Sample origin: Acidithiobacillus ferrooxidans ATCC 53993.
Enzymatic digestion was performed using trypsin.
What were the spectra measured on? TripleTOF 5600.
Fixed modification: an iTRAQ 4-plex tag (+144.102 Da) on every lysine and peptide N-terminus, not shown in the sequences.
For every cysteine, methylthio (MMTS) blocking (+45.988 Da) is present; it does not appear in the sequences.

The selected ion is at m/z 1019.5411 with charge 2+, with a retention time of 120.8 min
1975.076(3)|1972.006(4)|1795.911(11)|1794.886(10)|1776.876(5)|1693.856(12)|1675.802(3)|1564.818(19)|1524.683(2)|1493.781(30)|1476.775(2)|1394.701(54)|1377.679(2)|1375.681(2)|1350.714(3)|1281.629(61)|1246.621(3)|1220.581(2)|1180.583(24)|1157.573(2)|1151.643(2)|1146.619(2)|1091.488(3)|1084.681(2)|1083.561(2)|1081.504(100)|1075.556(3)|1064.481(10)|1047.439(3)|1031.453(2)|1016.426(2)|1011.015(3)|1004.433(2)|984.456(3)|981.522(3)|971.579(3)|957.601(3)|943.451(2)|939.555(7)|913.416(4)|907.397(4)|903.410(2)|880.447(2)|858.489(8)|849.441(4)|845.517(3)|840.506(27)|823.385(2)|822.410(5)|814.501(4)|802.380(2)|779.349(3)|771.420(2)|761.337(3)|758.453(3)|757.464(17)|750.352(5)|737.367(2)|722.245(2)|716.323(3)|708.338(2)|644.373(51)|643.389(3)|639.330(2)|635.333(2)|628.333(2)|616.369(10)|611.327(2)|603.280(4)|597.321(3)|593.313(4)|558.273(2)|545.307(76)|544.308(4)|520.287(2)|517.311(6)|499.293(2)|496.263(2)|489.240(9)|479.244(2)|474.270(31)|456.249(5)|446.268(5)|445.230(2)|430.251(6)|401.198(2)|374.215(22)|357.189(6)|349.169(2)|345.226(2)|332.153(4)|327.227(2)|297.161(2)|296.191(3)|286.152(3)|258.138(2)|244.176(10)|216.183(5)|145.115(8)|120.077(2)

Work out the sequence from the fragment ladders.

Converting the precursor at m/z 1019.5411 (2+) to neutral mass gives 2037.068 Da.

Series: y; read from: C-terminus; start: water plus a proton (19.018):
y? 374.215: +355.197 = a gap, left open
y? 489.240: +115.025 = D
y? 603.280: +114.040 = N
y? 750.352: +147.072 = F
y? 913.416: +163.064 = Y
y? 984.456: +71.040 = A
y? 1081.504: +97.048 = P
y? 1180.583: +99.079 = V
y? 1281.629: +101.046 = T
y? 1394.701: +113.072 = L/I
y? 1493.781: +99.080 = V
y? 1564.818: +71.037 = A
y? 1693.856: +129.038 = E
y? 1794.886: +101.030 = T
Subtract the last y ion from the whole peptide (MH+): 243.19 = V with the terminal +144.10

Start at 1.007 (a proton) and follow the b series from the N-terminus:
b1 244.176: +243.169 = V with the terminal +144.10
b2 345.226: +101.050 = T
b3 474.270: +129.044 = E
b4 545.307: +71.037 = A
b5 644.373: +99.066 = V
b6 757.464: +113.091 = L/I

That gives VTEAVLTVPAYFND[gap 355.197]; these steps do not settle the rest. Leu and Ile weigh the same, so both are written L.

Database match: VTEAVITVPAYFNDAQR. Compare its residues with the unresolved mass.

The gap of 355.197 is AQR, calculated 355.197.
The peptide's calculated mass is 2037.065 Da.

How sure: almost certain
Annotation: 374.215 [y3], 489.240 [y4], 603.280 [y5], 750.352 [y6], 913.416 [y7], 984.456 [y8], 1081.504 [y9], 1180.583 [y10], 1281.629 [y11], 1394.701 [y12], 1493.781 [y13], 1564.818 [y14], 1693.856 [y15], 1794.886 [y16], 244.176 [b1], 345.226 [b2], 474.270 [b3], 545.307 [b4], 644.373 [b5], 757.464 [b6], 286.152 [y2-NH3], 357.189 [y3-NH3], 1064.481 [y9-NH3], 1377.679 [y12-NH3], 1476.775 [y13-NH3], 1776.876 [y16-H2O], 456.249 [b3-H2O], 840.506 [b7-H2O], 939.555 [b8-H2O], 216.183 [a1], 446.268 [a3], 517.311 [a4], 1011.015 [parent-NH3(2+)]